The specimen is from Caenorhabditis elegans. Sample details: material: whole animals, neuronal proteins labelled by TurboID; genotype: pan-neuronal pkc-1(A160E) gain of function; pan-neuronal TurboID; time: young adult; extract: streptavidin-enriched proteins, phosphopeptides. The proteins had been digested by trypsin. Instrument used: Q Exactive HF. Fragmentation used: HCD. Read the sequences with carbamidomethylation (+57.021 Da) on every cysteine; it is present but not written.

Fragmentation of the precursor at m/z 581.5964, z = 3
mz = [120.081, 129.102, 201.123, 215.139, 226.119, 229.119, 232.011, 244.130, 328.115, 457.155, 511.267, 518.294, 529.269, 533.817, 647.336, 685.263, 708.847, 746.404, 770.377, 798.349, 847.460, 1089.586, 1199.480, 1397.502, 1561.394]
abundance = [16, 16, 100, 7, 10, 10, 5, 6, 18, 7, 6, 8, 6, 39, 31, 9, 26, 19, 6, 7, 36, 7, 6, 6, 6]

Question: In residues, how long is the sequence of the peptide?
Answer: Residue count: 14.

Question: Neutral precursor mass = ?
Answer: 1741.767 Da, the result of (m/z minus 1.00728) times 3.

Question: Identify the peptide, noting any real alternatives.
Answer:
1) DLT[+79.9663]DEEITVEENKK 99%

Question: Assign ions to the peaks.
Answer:
a2+ 201.123
y7+ 847.460
y5+ 647.336
y12-H3PO4++ 708.847
y6+ 746.404
y1-H2O+ 129.102
b2+ 229.119
b6-H3PO4+ 685.263
y4+ 518.294
internal IT 215.139
b7-H3PO4+ 798.349
y9+ 1089.586

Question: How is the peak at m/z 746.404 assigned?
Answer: Identity of m/z 746.404: y6+ - the last 6 residues (VEENKK), charge 1+.

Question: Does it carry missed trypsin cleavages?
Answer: 1, on the C-terminal side of K13.